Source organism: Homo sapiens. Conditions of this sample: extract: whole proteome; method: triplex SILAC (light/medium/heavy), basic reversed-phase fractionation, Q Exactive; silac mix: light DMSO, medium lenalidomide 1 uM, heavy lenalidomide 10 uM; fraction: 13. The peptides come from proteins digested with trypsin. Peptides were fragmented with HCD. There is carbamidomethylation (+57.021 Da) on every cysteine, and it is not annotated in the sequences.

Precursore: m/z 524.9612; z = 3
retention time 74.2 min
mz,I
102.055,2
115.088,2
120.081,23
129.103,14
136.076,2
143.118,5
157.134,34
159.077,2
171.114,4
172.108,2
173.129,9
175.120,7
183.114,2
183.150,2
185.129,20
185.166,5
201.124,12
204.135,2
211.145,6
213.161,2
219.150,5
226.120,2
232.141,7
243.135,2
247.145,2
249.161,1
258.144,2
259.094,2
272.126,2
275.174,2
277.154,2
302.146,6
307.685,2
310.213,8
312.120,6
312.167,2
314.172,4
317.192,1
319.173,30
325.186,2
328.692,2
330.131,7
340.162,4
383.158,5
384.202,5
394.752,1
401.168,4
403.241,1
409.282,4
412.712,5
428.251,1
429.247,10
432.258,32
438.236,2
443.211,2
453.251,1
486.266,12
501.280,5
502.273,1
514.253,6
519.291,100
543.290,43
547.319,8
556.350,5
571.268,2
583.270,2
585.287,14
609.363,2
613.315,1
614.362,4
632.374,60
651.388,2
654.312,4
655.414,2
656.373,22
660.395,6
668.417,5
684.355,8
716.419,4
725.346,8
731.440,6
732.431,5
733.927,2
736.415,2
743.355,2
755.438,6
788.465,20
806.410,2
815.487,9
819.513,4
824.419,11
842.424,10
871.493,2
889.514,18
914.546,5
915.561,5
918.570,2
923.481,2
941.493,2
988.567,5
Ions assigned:
mz,ion
175.120,y(1)
232.141,y(2)
319.173,y(3)
432.258,y(4)
519.291,y(5)
632.374,y(6)
731.440,y(7)
788.465,y(8)
889.514,y(9)
185.129,b(2)
314.172,b(3)
443.211,b(4)
514.253,b(5)
585.287,b(6)
684.355,b(7)
842.424,b(9)
941.493,b(10)
302.146,y(3)-17
501.280,y(5)-18
614.362,y(6)-18
307.685,y(6)-18^2
871.493,y(9)-18
824.419,b(9)-18
923.481,b(10)-18
157.134,a(2)
143.118,int(AV-28)
159.077,int(TG)
171.114,int(AV)
173.129,int(VT-28)
183.114,int(VT-18)
185.166,int(VL-28)
201.124,int(VT)
213.161,int(VL)
243.135,int(LE)
258.144,int(VTG)
259.094,int(EE)
272.126,int(EAA)
312.120,int(EEA-18)
330.131,int(EEA)
401.168,int(EEAA)
102.055,immonium E
Assignment: ALEEAAVTGVLSLSGR [99%]
PTMs: none
Precursor error: +6.3 ppm
Share of listed intensity explained: 61%
Bonds covered: 14 of 15
Order not shown by the fragments: A1-L2